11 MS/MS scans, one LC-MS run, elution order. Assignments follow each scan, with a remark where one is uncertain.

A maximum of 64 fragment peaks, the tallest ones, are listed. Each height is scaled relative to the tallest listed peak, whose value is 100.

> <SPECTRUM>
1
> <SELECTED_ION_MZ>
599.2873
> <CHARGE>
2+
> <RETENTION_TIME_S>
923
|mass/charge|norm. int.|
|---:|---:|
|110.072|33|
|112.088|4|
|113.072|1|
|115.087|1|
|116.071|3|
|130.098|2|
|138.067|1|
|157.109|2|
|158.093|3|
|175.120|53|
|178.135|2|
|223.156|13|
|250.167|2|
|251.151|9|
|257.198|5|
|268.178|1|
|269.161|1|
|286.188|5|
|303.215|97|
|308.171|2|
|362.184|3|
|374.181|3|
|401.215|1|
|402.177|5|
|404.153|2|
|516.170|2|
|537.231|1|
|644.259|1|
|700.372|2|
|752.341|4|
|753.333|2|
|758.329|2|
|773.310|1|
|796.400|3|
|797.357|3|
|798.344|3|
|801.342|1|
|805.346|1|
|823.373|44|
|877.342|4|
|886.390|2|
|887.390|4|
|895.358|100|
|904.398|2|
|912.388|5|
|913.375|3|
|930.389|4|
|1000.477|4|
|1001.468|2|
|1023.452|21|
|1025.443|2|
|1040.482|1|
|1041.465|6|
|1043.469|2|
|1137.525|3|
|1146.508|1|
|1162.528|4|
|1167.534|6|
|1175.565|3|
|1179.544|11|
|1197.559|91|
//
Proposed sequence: HLEYQSDKR with a sodium ion in place of a proton (+21.982 Da); the site is not settled - probable, 90%
Fragment assignments: 110.072 (imm H), 112.088 (imm R-NH3), 157.109 (y1-H2O), 158.093 (y1-NH3), 175.120 (y1), 223.156 (a2), 251.151 (b2), 286.188 (y2-NH3), 303.215 (y2), 374.181 (a3), 401.215 (y3-NH3), 402.177 (b3), 796.400 (y6), 877.342 (b7-H2O), 895.358 (b7), 930.389 (y7-NH3), 1023.452 (b8), 1197.559 (prec)

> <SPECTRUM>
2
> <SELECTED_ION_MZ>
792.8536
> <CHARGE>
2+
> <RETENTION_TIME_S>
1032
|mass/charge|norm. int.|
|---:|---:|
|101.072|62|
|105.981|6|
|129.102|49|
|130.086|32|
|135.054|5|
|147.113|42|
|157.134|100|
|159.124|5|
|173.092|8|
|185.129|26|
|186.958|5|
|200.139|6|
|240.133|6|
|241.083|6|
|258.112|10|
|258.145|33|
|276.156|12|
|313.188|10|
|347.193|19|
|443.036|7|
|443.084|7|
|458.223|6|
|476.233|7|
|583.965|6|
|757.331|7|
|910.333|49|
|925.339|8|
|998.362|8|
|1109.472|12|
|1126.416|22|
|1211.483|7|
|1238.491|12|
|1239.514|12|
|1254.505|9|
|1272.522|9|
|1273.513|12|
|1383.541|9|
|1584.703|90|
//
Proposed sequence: ALQEC[Carbamidomethyl]NGDAKEAEK and a sodium ion in place of a proton (+21.982 Da), position not fixed by the fragments - probable, 90%
Fragment assignments: 101.072 (imm Q), 129.102 (y1-H2O), 130.086 (y1-NH3), 147.113 (y1), 157.134 (a2), 185.129 (b2), 200.139 (int(AK)), 258.145 (y2-H2O), 276.156 (y2), 313.188 (b3), 347.193 (y3), 458.223 (y4-H2O), 476.233 (y4), 757.331 (y13²⁺), 910.333 (b8), 1109.472 (b10), 1254.505 (y11-H2O), 1272.522 (y11), 1383.541 (y12-NH3), 1584.703 (prec)

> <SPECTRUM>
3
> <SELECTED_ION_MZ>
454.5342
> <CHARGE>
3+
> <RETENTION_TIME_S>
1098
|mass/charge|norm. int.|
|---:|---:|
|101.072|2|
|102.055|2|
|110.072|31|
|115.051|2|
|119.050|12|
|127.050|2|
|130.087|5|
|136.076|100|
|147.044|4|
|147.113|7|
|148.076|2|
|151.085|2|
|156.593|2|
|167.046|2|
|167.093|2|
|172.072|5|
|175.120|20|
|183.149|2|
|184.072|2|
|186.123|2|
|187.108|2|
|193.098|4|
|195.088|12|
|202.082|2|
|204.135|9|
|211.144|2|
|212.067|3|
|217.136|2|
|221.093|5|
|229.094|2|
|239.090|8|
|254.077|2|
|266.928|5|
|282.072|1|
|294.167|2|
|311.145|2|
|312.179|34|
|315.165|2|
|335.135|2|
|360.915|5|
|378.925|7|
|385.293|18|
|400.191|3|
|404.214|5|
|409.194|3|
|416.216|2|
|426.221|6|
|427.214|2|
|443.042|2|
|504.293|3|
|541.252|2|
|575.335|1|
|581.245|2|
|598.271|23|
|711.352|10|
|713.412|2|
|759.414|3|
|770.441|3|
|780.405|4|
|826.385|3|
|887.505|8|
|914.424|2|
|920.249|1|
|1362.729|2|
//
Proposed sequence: YGNNSDLGN[Deamidated]NHR - likely, 65%; or YGNNSDLGNN[Deamidated]HR - unlikely, 30%
These differ only in where the modification sits.
Fragment assignments (best match): 110.072 (imm H), 136.076 (imm Y), 156.593 (y2²⁺), 172.072 (int(GN)), 175.120 (y1), 184.072 (int(NS-H2O)), 193.098 (a2), 202.082 (int(NS)), 221.093 (b2), 229.094 (int(NN)), 294.167 (y2-H2O), 312.179 (y2), 335.135 (b3), 409.194 (y3-NH3), 426.221 (y3), 541.252 (y4), 581.245 (y5-NH3), 598.271 (y5), 711.352 (y6), 826.385 (y7)

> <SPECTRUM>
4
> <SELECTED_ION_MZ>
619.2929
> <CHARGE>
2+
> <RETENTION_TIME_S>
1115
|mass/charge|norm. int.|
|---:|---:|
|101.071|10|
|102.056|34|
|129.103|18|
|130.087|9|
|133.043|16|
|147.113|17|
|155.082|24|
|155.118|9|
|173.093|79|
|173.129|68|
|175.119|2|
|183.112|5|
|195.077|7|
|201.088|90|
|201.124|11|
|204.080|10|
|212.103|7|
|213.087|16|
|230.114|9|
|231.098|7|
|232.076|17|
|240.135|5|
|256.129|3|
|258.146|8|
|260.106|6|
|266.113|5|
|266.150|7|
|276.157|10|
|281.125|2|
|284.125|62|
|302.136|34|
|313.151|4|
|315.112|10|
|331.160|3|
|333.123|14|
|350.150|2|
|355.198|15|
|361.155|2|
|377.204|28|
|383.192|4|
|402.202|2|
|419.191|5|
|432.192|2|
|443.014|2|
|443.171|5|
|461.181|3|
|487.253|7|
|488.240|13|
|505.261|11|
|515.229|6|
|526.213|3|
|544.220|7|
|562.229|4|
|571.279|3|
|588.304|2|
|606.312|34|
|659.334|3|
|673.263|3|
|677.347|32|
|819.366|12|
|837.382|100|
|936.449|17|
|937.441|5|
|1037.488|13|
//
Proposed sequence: AETVC[Carbamidomethyl]ATQTEK - confident, 99%
Chemical formula: C49H84N14O21S; Cleavages seen: 9 of 10; Peptide ends: one end was not made by the enzyme; Order not shown by the fragments: A1-E2
Fragment assignments: 101.071 (imm Q), 102.056 (imm E), 129.103 (y1-H2O), 130.087 (y1-NH3), 133.043 (imm C(cam)), 147.113 (y1), 173.093 (a2), 173.129 (int(TV-CO)), 183.112 (int(TV-H2O)), 201.088 (b2), 201.124 (int(TV)), 204.080 (int(C[Carbamidomethyl]A-CO)), 212.103 (int(TQ-H2O)), 213.087 (int(ET-H2O)), 230.114 (int(TQ)), 231.098 (int(ET)), 232.076 (int(C[Carbamidomethyl]A)), 258.146 (y2-H2O), 260.106 (int(VC[Carbamidomethyl])), 276.157 (y2), 284.125 (b3-H2O), 302.136 (b3), 313.151 (int(TQT-H2O)), 315.112 (int(C[Carbamidomethyl]AT-H2O)), 331.160 (int(TQT)), 333.123 (int(C[Carbamidomethyl]AT)), 361.155 (int(TVC[Carbamidomethyl])), 377.204 (y3), 383.192 (b4-H2O), 402.202 (int(ATQT)), 419.191 (y7²⁺), 432.192 (int(TVC[Carbamidomethyl]A)), 461.181 (int(C[Carbamidomethyl]ATQ)), 487.253 (y4-H2O), 488.240 (y4-NH3), 505.261 (y4), 588.304 (y5-H2O), 606.312 (y5), 659.334 (y6-H2O), 677.347 (y6), 819.366 (y7-H2O), 837.382 (y7), 936.449 (y8), 1037.488 (y9)

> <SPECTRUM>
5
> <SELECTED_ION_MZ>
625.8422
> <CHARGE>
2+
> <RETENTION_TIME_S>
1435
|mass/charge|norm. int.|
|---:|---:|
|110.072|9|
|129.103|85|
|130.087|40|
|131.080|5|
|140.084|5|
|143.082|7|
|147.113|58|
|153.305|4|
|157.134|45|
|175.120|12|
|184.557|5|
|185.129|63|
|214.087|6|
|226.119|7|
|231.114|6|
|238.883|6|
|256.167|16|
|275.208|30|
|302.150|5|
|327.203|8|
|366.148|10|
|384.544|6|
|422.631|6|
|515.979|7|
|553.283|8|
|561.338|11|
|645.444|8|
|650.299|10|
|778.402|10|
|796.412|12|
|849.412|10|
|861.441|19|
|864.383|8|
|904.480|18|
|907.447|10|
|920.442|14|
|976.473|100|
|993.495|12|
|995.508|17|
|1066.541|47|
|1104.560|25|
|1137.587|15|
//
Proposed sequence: LAAAQAAIEDKK with a sodium ion in place of a proton (+21.982 Da); the site is not settled - probable, 90%
Fragment assignments: 129.103 (y1-H2O), 130.087 (y1-NH3), 143.082 (int(AA)), 147.113 (y1), 157.134 (a2), 185.129 (b2), 256.167 (b3), 275.208 (y2), 327.203 (b4), 778.402 (y7-H2O), 796.412 (y7), 861.441 (b9), 907.447 (y8-NH3), 976.473 (b10), 995.508 (y9), 1066.541 (y10), 1104.560 (b11), 1137.587 (y11)

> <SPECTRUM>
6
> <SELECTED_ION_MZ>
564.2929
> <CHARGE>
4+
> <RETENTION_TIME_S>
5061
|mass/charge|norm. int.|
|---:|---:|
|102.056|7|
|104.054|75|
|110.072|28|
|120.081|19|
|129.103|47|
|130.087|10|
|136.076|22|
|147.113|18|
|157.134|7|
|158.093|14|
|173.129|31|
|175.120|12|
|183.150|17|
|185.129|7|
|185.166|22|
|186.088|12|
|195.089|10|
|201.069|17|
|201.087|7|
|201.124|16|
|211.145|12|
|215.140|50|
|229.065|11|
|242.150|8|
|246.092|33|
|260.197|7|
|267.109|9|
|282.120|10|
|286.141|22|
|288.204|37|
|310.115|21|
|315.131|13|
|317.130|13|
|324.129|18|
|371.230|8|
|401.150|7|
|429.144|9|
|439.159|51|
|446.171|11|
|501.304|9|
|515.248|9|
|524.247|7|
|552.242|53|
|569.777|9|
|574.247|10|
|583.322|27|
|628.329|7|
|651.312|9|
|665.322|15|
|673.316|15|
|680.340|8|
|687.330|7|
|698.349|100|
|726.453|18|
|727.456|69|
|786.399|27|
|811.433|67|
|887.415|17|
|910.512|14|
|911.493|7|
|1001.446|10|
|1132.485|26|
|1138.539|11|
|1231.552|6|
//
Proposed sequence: MNAEIGTKGDDVLVIN[Deamidated]GHEIK - confident, 99%
Chemical formula: C96H160N26O34S; Cleavages seen: 8 of 20; Order not shown by the fragments: M1-N2, I5-V14, G17-E19
Fragment assignments: 102.056 (imm E), 104.054 (imm M), 110.072 (imm H), 129.103 (y1-H2O), 130.087 (y1-NH3), 147.113 (y1), 229.065 (b2-NH3), 246.092 (b2), 260.197 (y2), 286.141 (int(IN[Deamidated]G)), 310.115 (int(N[Deamidated]GH)), 315.131 (int(NAE)), 317.130 (b3), 324.129 (int(GHE)), 371.230 (y3-H2O), 429.144 (b4-NH3), 439.159 (int(N[Deamidated]GHE)), 446.171 (b4), 583.322 (y5), 680.340 (y6-H2O), 698.349 (y6), 811.433 (y7)

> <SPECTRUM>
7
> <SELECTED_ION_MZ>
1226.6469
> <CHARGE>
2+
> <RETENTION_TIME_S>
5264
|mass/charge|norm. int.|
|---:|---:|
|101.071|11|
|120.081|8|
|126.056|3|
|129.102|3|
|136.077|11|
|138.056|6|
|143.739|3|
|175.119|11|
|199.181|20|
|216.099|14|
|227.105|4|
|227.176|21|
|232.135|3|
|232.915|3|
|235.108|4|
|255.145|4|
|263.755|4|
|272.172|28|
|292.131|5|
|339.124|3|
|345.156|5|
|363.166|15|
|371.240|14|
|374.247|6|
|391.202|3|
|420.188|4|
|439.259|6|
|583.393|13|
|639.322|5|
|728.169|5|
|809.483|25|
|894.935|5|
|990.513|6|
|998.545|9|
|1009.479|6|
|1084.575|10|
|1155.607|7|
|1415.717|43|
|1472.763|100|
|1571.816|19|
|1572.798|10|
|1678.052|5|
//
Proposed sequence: IIFSQYQVGPYASGMPEIVVPR at M+1 - confident, 99%
Chemical formula: C114H175N27O31S; Cleavages seen: 12 of 21; Order not shown by the fragments: S4-Q7, P10-Y11, S13-M15, P16-E17, I18-V19
Fragment assignments: 101.071 (imm Q), 120.081 (imm F), 136.077 (imm Y), 175.119 (y1), 199.181 (a2), 216.099 (int(SQ)), 227.176 (b2), 235.108 (int(FS)), 255.145 (y2-NH3), 272.172 (y2), 292.131 (int(QY)), 345.156 (int(FSQ-H2O)), 363.166 (int(FSQ)), 371.240 (y3), 374.247 (b3), 420.188 (int(QYQ)), 583.393 (y5), 809.483 (y7), 1084.575 (y10), 1155.607 (y11), 1415.717 (y13), 1472.763 (y14), 1571.816 (y15)

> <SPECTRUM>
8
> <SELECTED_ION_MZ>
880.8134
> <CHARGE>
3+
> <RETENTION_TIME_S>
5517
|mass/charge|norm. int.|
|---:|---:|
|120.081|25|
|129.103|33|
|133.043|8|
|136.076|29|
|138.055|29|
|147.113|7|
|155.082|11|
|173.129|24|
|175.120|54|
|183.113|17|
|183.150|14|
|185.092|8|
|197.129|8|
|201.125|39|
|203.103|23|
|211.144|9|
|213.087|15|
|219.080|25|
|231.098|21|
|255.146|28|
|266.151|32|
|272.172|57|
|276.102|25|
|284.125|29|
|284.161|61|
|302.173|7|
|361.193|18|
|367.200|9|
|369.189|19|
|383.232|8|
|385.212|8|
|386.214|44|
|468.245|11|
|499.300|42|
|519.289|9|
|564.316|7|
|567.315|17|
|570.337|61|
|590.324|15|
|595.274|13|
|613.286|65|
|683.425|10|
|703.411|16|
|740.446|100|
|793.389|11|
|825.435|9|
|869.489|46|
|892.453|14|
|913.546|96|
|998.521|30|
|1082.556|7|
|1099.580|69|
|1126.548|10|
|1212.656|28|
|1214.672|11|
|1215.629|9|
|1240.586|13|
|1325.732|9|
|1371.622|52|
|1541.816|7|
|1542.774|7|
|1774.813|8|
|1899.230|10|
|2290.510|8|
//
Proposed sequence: DAKFPYVIGYGLTETAPLIAGSTVR at M+1 - probable, 90%
Chemical formula: C122H191N29O36; Cleavages seen: 6 of 24; Order not shown by the fragments: D1-T13, E14-A16, P17-L18, G21-V24
Fragment assignments: 120.081 (imm F), 136.076 (imm Y), 175.120 (y1), 519.289 (y5), 590.324 (y6), 703.411 (y7), 913.546 (y9), 1214.672 (y12)

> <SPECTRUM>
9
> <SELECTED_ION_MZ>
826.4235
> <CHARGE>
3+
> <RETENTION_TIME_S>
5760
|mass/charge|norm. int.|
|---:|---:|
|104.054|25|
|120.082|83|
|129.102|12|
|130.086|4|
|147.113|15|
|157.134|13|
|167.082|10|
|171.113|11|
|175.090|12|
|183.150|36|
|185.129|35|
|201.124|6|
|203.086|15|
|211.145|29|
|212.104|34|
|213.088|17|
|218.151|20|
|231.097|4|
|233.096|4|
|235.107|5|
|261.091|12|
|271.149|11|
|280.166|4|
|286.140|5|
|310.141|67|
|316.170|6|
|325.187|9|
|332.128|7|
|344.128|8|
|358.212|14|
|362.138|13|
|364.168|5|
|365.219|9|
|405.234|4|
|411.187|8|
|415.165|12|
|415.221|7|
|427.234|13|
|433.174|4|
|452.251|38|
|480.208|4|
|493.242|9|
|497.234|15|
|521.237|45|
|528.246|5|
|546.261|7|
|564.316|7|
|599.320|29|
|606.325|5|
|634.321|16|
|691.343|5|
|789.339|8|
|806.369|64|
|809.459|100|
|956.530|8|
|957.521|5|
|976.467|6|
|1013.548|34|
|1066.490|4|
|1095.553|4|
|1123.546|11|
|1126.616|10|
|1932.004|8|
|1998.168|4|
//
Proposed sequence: VAME[Methyl]TPPDPNLGDLGFPLFSFAK - unlikely, 30%; or something else - likely, 70%
Fragment assignments: 104.054 (imm M), 120.082 (imm F), 129.102 (y1-H2O), 130.086 (y1-NH3), 147.113 (y1), 171.113 (b2), 201.124 (y2-NH3), 218.151 (y2), 286.140 (int(LGD)), 310.141 (int(PPD)), 325.187 (int(PNL)), 358.212 (int(FPL)), 365.219 (y3), 405.234 (y7²⁺), 411.187 (int(TPPD)), 452.251 (y4), 497.234 (int(PNLGD)), 521.237 (int(PPDPN)), 528.246 (b5-H2O), 546.261 (b5), 599.320 (y5), 634.321 (int(PPDPNL)), 809.459 (y7), 956.530 (y8), 1013.548 (y9), 1066.490 (b10), 1932.004 (y18)

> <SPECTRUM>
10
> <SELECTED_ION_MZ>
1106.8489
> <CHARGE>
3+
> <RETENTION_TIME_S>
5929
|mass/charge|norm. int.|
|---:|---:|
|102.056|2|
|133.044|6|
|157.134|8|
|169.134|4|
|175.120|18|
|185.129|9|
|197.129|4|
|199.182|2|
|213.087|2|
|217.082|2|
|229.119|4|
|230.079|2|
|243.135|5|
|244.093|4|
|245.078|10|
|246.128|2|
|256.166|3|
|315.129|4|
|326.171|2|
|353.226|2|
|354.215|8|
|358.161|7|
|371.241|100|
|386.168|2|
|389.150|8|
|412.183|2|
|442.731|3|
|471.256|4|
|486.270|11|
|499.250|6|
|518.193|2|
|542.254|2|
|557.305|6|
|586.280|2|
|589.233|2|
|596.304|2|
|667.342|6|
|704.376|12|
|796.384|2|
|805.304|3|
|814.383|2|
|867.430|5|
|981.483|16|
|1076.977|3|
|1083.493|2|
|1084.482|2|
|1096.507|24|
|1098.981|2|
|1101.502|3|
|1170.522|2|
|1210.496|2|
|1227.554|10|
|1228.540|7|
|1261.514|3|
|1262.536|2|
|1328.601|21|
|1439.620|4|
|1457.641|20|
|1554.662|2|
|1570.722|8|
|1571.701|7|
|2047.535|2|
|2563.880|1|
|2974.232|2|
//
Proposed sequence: ALADGASVEDTAC[Carbamidomethyl]IDELLETM[Oxidation]DNYFADPVR at M+1 - probable, 90%
Chemical formula: C140H217N35O54S2; Cleavages seen: 15 of 29; Order not shown by the fragments: A1-L2, D4-A6, V8-E9, D10-A12, I14-M21, P28-V29
Fragment assignments: 102.056 (imm E), 133.044 (imm C(cam)), 157.134 (a2), 169.134 (int(PV-CO)), 175.120 (y1), 185.129 (b2), 197.129 (int(PV)), 213.087 (int(DP)), 217.082 (int(DT)), 229.119 (int(VE)), 230.079 (int(DN)), 243.135 (int(EL)), 244.093 (int(ADG)), 245.078 (int(ED)), 256.166 (b3), 315.129 (int(ADGA)), 354.215 (y3-NH3), 358.161 (int(IDE)), 371.241 (y3), 389.150 (int(C[Carbamidomethyl]ID)), 471.256 (a6), 486.270 (y4), 499.250 (b6), 518.193 (int(C[Carbamidomethyl]IDE)), 557.305 (y5), 586.280 (b7), 667.342 (b8-H2O), 704.376 (y6), 796.384 (b9-H2O), 814.383 (b9), 867.430 (y7), 981.483 (y8), 1083.493 (b12-H2O), 1096.507 (y9), 1101.502 (b12), 1261.514 (b13)

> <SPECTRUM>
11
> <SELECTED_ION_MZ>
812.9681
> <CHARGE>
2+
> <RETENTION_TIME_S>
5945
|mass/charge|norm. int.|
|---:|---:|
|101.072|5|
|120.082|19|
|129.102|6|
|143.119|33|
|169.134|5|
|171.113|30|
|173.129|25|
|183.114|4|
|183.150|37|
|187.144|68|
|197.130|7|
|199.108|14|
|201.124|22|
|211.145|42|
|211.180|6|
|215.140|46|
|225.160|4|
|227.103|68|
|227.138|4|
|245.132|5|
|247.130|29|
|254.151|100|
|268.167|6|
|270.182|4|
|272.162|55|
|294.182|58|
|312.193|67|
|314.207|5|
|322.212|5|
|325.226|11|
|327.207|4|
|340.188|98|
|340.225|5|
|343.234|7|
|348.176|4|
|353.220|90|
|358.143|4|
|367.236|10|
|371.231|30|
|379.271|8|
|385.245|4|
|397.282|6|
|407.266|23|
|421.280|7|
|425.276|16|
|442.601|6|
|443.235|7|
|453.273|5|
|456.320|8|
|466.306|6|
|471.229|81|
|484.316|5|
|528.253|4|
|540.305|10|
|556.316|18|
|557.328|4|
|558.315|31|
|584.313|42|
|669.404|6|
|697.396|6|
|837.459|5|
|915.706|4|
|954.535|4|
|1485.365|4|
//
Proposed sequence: GITVLPEIMIPLTID - confident, 99%
Chemical formula: C75H129N15O22S; Cleavages seen: 8 of 14; Peptide ends: one end was not made by the enzyme; Order not shown by the fragments: G1-I2, P6-M9, P11-L12, I14-D15
Fragment assignments: 143.119 (a2), 171.113 (b2), 247.130 (y2), 254.151 (b3-H2O), 272.162 (b3), 294.182 (int(PLT-H2O)), 312.193 (int(PLT)), 314.207 (int(ITV)), 340.188 (int(LPE)), 343.234 (a4), 348.176 (y3), 353.220 (b4-H2O), 371.231 (b4), 425.276 (int(IPLT)), 453.273 (int(LPEI)), 456.320 (a5), 466.306 (b5-H2O), 471.229 (int(PEIM)), 484.316 (b5), 540.305 (y5-H2O), 558.315 (y5), 584.313 (int(PEIMI)), 954.535 (b9)

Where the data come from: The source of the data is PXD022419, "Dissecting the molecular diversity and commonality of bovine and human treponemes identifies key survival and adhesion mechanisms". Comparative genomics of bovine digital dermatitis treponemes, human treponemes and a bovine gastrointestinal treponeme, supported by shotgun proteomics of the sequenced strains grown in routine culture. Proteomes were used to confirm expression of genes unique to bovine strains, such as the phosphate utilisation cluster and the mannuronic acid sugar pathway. The sample: organism: Treponema sp. T19; material: cell pellet. Protease: trypsin. Measurements were performed with Q Exactive as the instrument.